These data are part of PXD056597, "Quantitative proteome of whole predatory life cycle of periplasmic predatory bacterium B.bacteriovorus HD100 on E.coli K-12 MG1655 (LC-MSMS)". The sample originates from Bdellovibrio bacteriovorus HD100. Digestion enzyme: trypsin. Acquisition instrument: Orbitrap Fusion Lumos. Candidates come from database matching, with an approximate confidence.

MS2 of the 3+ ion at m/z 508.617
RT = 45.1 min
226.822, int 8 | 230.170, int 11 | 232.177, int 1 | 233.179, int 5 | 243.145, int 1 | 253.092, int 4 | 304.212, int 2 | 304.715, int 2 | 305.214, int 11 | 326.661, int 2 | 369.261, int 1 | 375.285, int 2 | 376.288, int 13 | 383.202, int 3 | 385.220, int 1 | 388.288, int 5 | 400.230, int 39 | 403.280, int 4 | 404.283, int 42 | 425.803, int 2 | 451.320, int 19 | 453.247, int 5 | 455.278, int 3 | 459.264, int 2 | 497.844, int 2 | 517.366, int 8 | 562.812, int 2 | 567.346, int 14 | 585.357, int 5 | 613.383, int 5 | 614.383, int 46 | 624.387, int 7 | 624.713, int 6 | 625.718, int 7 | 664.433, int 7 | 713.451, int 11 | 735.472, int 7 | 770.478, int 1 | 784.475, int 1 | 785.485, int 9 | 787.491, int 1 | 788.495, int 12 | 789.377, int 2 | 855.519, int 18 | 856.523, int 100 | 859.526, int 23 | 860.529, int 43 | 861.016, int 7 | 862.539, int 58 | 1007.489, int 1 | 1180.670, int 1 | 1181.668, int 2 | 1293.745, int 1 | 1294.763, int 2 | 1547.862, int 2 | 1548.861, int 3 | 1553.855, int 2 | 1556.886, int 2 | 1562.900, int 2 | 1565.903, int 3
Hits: {"[TMTpro]-VLFAHHDPGAR": "confident"}
Molecular formula: C63[13C]7H107N19[15N]2O17 | Calculated monoisotopic mass: 1522.8329 Da | Matched intensity: 22% | Protein: Metallo-beta-lactamase superfamily protein (Bd3353, Q6MI25) | Protein positions: 271-281 | Taxon: Bdellovibrio bacteriovorus
What each peak is: intact tag (305.21), y6²⁺ (326.66), a1 (376.29), y4-NH3 (383.20), y4 (400.23), b1 (404.28), b2 (517.37), b7²⁺ (562.81), b3 (664.43), b4 (735.47), y7 (789.38)